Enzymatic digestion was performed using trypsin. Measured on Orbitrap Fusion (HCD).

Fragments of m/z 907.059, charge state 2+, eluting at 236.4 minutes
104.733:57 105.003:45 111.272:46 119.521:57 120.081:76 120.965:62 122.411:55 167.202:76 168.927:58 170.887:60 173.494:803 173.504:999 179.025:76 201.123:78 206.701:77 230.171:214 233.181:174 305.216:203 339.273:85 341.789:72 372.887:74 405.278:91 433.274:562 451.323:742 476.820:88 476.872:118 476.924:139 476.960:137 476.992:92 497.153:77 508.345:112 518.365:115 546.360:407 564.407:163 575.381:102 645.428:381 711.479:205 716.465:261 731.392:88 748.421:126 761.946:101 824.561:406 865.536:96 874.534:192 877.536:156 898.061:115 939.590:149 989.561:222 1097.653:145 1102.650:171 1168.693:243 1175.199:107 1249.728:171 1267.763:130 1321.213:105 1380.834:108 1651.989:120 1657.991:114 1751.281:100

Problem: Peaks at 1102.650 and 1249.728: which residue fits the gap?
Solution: Peak-to-peak difference 147.078; matches phenylalanine (F), residue mass 147.068.

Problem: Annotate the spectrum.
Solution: y1 +K(+304.21) at 451.32; y2 +I at 564.41; y3 +F at 711.48; y4 +L at 824.56; y5 +N(+0.98) at 939.59; y7 +GT at 1097.65; y8 +A at 1168.69; y9 +V at 1267.76; y10 +I at 1380.83; b1 +(+304.21)-Q at 433.27; b2 +I at 546.36; b3 +V at 645.43; b4 +A at 716.47; b6 +GT at 874.53; b7 +N(+0.98) at 989.56; b8 +L at 1102.65; b9 +F at 1249.73; a1 at 405.28; a2 at 518.37; precursor-H2O(2+) at 898.06; imm(F) at 120.08; cleaved tag at 305.22

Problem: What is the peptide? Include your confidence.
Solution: (+304.21)-QIVAGTN(+0.98)LFIK(+304.21)
ID confidence: firm, 99%

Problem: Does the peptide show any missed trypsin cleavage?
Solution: Count: 0.

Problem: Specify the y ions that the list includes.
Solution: y1, y2, y3, y4, y5, y7, y8, y9 and y10.

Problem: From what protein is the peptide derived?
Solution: Cystatin-B (Cstb, Q62426), residues 46 to 56.